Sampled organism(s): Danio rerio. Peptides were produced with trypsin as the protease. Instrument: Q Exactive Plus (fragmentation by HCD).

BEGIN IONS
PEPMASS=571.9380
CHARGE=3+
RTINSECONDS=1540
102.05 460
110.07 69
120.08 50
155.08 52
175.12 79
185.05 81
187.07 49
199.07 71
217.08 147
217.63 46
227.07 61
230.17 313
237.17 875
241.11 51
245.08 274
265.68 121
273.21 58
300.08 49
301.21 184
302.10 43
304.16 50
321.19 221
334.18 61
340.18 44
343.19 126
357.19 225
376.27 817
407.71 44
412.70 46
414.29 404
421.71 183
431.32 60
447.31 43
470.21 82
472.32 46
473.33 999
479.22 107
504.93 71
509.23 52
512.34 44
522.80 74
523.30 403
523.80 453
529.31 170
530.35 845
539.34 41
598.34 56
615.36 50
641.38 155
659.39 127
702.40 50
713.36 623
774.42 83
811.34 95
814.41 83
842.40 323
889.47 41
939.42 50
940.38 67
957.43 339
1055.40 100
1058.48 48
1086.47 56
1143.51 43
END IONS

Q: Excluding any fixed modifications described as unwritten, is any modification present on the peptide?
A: Yes. On the peptide: a TMT 6/10/11-plex tag on the N-terminus, phosphorylation on S4 and a TMT 6/10/11-plex tag on K11.

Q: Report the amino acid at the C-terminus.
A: K, lysine.

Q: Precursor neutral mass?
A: Evaluating 3 × (m/z − 1.00728) gives 1712.792 Da.

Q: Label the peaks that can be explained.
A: y1 +K(tmt) (376.27); y2 +P (473.33); y2++ (237.17); y3 +G (530.35); y3++ (265.68); y4 +E (659.39); y5 +D (774.42); b1 +(tmt)-A (301.21); b2 +L (414.29); b3 +D (529.31); b5 +S(ph)D (811.34); b6 +E (940.38); b7 +D (1055.40); y3-H2O (512.34); y4-H2O (641.38); y4-H2O++ (321.19); b4-H3PO4 (598.34); b5-H3PO4 (713.36); b6-H3PO4 (842.40); b7-H3PO4 (957.43); b8-H3PO4 (1086.47); b9-H3PO4 (1143.51); a1 (273.21); int GP (155.08); int EG (187.07); int DE-CO (217.08); int DE-H2O (227.07); int DE (245.08); int DEG (302.10); immonium E (102.05); intact tag (230.17)

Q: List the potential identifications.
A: (tmt)-ALDS(ph)DEDEGPK(tmt) [99%]

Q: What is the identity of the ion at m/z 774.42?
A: The peak at m/z 774.42 comes from y5, that is, the last 5 residues (DEGPK), charge 1+.

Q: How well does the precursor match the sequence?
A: The deviation from the calculated m/z of 571.9377 is +0.6 ppm.

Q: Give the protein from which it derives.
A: Protein IWS1 homolog isoform X1 (iws1, A0A8M1RRH3), residues 330 to 340.